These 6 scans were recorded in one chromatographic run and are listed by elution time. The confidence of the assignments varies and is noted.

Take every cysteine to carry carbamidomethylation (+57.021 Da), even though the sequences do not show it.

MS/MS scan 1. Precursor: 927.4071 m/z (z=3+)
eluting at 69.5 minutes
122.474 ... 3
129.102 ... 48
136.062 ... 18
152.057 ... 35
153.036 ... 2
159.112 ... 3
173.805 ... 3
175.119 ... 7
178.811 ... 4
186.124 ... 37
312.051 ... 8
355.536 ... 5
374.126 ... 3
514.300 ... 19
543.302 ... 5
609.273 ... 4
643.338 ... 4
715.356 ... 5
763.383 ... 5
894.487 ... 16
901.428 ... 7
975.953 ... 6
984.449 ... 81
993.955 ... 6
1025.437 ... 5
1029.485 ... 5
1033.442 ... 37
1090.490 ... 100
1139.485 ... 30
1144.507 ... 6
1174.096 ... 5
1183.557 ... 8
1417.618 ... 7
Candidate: VSMGKPDPLRDS[+79.9663]GTDDQEEEPLER
Confidence: 75%
Runners-up: VSMGKPDPLRDSGT[+79.9663]DDQEEEPLER (15%)
Positional isomers that this scan does not fully resolve.
Marked peaks (best match): 1090.490 y19-H3PO4^2 | 984.449 y17-H3PO4^2 | 186.124 int GK | 1033.442 y17^2 | 1139.485 y19^2 | 514.300 y4 | 175.119 y1 | 1417.618 y12 | 901.428 y7 | 1144.507 y9 | 715.356 b7 | 1029.485 y8 | 643.338 y5 | 159.112 a2

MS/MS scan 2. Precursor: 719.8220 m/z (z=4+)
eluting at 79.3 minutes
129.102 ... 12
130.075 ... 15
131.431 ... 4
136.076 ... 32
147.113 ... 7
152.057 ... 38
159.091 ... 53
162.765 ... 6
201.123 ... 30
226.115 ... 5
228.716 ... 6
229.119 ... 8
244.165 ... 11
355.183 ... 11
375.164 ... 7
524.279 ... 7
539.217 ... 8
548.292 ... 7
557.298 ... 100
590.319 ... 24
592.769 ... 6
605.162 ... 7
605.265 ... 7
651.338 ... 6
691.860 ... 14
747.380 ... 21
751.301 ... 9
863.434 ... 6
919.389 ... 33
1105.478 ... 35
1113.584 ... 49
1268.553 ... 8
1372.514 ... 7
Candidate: DASQHPDPAWYQT[+79.9663]WPGPGSKPSASTK
Confidence: 65%
Runners-up: DASQHPDPAWY[+79.9663]QTWPGPGSKPSASTK (20%)
Positional isomers that this scan does not fully resolve.
Marked peaks (best match): 557.298 y12^2 | 159.091 Imm-W | 1113.584 y12 | 1105.478 b10 | 919.389 b9 | 136.076 Imm-Y | 590.319 y6 | 691.860 y14-H3PO4^2 | 129.102 y1-H2O | 751.301 b7 | 539.217 b5 | 1268.553 b11 | 147.113 y1 | 548.292 y12-H2O^2 | 524.279 int PGPGSK

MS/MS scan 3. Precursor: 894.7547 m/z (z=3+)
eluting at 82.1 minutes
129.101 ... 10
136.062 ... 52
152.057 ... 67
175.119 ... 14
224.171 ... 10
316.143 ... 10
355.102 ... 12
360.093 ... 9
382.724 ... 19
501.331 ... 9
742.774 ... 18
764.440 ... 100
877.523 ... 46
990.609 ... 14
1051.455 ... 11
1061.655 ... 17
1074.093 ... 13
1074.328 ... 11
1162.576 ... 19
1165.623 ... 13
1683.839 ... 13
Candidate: APS[+79.9663]RKDSLES[+79.9663]DSSTAIIPHELIR
Confidence: 5%
Runners-up: APS[+79.9663]RKDSLESDS[+79.9663]STAIIPHELIR (5%); APSRKDS[+79.9663]LES[+79.9663]DSSTAIIPHELIR (5%); APSRKDS[+79.9663]LESDS[+79.9663]STAIIPHELIR (5%)
Positional isomers that this scan does not fully resolve.
Marked peaks (best match): 764.440 y6 | 877.523 y7 | 382.724 y6^2 | 1061.655 y9 | 175.119 y1 | 990.609 y8

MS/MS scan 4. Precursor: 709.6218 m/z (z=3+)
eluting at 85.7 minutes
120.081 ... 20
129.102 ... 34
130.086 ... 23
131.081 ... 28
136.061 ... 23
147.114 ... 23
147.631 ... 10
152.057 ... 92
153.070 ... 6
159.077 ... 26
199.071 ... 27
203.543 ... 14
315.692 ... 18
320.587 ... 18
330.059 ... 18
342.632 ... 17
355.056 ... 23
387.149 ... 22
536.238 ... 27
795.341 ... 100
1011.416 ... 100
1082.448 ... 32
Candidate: SATLS[+79.9663]STESTASEMQEEMK
Confidence: 30%
Runners-up: SATLSS[+79.9663]TESTASEMQEEMK (20%); SAT[+79.9663]LSSTESTASEMQEEMK (15%); SATLSST[+79.9663]ESTASEMQEEMK (10%)
Positional isomers that this scan does not fully resolve.
Marked peaks (best match): 1011.416 y8 | 795.341 y6 | 129.102 y1-H2O | 1082.448 y9 | 131.081 a2 | 536.238 y4 | 159.077 b2 | 147.114 y1 | 130.086 y1-NH3 | 387.149 int QEE

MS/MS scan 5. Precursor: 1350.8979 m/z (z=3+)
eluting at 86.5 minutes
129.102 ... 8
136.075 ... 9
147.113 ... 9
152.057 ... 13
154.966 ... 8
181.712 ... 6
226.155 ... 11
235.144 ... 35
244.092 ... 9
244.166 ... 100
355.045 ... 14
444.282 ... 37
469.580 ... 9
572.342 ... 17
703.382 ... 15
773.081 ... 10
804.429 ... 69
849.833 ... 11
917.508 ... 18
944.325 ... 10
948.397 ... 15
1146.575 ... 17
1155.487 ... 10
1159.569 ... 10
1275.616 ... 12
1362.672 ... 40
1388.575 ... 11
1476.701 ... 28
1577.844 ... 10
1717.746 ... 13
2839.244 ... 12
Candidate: YVES[+79.9663]DDEKPLDDETVNEDASNENSENDITMQSLPK
Confidence: 85%
Modified residues: phosphorylation on S4
Calculated monoisotopic mass: 4049.6733 Da
Error: -0.3 ppm
Bond coverage: 11 of 34
Marked peaks: 244.166 y2 | 804.429 y7 | 1362.672 y12 | 444.282 y4 | 235.144 a2 | 1476.701 y13 | 917.508 y8 | 1146.575 y10 | 572.342 y5 | 948.397 b8-H3PO4 | 703.382 y6 | 1717.746 b15-H3PO4 | 1275.616 y11 | 226.155 y2-H2O | 849.833 b14-H2O^2 | 1388.575 b12-H3PO4 | 136.075 Imm-Y | 244.092 int NE | 147.113 y1 | 129.102 y1-H2O

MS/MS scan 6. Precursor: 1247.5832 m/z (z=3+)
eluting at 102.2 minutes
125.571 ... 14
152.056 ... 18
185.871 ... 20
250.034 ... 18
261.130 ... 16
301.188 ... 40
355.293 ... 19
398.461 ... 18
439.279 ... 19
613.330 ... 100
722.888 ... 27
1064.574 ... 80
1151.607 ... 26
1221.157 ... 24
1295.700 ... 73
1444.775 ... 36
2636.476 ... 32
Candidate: AMVADNSLYDPESPVTPST[+79.9663]PGSPPVSPGPLSPGGTPGK
Confidence: 15%
Runners-up: AMVADNSLYDPES[+79.9663]PVTPSTPGSPPVSPGPLSPGGTPGK (10%); AMVADNSLY[+79.9663]DPESPVTPSTPGSPPVSPGPLSPGGTPGK (10%); AMVADNSLYDPESPVT[+79.9663]PSTPGSPPVSPGPLSPGGTPGK (10%)
Positional isomers that this scan does not fully resolve.
Marked peaks (best match): 613.330 y7 | 1064.574 y12 | 301.188 y3 | 1444.775 y16 | 722.888 y16^2 | 1151.607 y13

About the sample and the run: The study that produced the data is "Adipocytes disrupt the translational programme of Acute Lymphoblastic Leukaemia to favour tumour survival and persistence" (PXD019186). This sample is of Homo sapiens origin. Sample conditions: strain: Nalm-6; material: leukaemia cells isolated from co-culture; health: acute lymphoblastic leukaemia; medium: RPMI 1640 with 10% FBS; extract: phosphopeptides (TiO2 enrichment). The proteins had been digested by trypsin. Measurements were performed with Q Exactive as the instrument.